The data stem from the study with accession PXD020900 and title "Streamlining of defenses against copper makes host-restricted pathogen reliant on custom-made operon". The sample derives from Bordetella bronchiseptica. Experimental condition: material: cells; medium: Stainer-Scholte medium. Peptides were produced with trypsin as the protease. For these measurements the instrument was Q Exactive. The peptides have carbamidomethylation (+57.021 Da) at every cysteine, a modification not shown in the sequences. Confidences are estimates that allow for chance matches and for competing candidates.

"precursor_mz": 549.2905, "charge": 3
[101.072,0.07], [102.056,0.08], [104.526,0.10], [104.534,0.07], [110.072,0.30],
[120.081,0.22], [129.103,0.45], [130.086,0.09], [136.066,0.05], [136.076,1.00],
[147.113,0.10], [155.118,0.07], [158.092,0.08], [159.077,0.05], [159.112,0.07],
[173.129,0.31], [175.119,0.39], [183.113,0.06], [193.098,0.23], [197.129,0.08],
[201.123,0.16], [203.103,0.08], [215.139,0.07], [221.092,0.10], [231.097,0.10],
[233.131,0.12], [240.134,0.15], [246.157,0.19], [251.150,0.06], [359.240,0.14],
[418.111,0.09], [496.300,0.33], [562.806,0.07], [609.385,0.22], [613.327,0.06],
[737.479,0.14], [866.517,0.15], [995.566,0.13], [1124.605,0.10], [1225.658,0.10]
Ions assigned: 175.12 [y1] | 246.16 [y2] | 359.24 [y3] | 496.30 [y4] | 609.39 [y5] | 737.48 [y6] | 866.52 [y7] | 995.57 [y8] | 1124.61 [y9] | 562.81 [y9^2] | 1225.66 [y10] | 613.33 [y10^2] | 201.12 [b2] | 158.09 [y1-NH3] | 183.11 [b2-H2O] | 240.13 [b3-H2O] | 173.13 [a2] | 193.10 [int GY-CO] | 203.10 [int TE-CO] | 221.09 [int GY] | 231.10 [int TE] | 251.15 [int IH] | 102.06 [E immonium] | 110.07 [H immonium] | 136.08 [Y immonium]
Leading candidate: LSGYTEEEKIHIAR
Assignment confidence: confident
Modifications: none
Intensity explained: 74%
Cleavages seen: 11 of 13
Protein: Lon protease (lon_2, A0ABR4R9Y2)
Protein positions: 492-505
Organism: Bordetella bronchiseptica
Order not fixed by the main ion series: L1-S2, G3-Y4